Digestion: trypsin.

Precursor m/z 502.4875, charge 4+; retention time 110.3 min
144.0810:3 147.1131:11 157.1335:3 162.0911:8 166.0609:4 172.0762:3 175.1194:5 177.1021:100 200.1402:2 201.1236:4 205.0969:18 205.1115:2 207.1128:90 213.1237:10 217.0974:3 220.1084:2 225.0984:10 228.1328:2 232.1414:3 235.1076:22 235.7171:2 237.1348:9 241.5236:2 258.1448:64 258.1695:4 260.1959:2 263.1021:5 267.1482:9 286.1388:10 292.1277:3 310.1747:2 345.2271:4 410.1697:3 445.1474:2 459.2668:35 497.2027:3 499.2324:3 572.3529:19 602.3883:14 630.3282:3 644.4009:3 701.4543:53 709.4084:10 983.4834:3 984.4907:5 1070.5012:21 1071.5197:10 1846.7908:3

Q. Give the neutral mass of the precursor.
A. The value is 2005.921 Da, the product of (m/z − 1.00728) and 4.

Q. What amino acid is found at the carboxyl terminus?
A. Arginine, i.e. R.

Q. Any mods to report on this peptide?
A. Yes. On the peptide: carbamidomethylation on C11.

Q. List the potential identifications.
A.
  GFSFFDVHSNC[+57.0215]HINLGR, 99%

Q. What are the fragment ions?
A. 175.1194 is y1 | 232.1414 is y2 | 345.2271 is y3 | 459.2668 is y4 | 572.3529 is y5 | 709.4084 is y6 | 983.4834 is y8 | 1070.5012 is y9 | 205.0969 is b2 | 292.1277 is b3 | 177.1021 is a2 | 410.1697 is int FFD | 497.2027 is int SFFD | 499.2324 is int FDVH